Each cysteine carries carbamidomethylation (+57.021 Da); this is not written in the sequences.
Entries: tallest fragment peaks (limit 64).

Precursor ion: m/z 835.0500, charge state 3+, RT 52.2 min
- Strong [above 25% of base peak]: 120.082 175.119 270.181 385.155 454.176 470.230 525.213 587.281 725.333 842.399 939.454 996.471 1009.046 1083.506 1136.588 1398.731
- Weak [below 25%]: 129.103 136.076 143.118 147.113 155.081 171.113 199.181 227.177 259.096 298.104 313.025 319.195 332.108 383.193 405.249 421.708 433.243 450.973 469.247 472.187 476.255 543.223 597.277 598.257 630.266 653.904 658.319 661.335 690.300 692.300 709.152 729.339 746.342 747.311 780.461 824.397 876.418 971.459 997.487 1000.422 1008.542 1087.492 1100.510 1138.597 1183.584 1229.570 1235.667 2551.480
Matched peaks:
y_1 +R: 175.119
y_5: 587.281
y_6 +A: 658.319
y_8 +PS: 842.399
y_8²⁺: 421.708
y_9 +P: 939.454
y_9²⁺: 470.230
y_10 +G: 996.471
y_11 +S: 1083.506
b_6: 692.300
y_8-H2O: 824.397
y_19-NH3²⁺: 971.459
internal-TDD: 332.108
immonium F: 120.082
Putative IDs: {"(ac)-NVMSAFGLTDDQVSGPPSAPAEDR": 0.90}
Elemental formula: C105H163N29O40S | Precursor mass error: -2.0 ppm | Matched intensity: 38% | Source protein: Protein TFG (TFG, Q92734) | Residues whose order the peaks leave open: N1-F6, G7-V13, P17-S18, P20-D23

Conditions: Sample from Homo sapiens. enzyme=trypsin. Ions fragmented via HCD.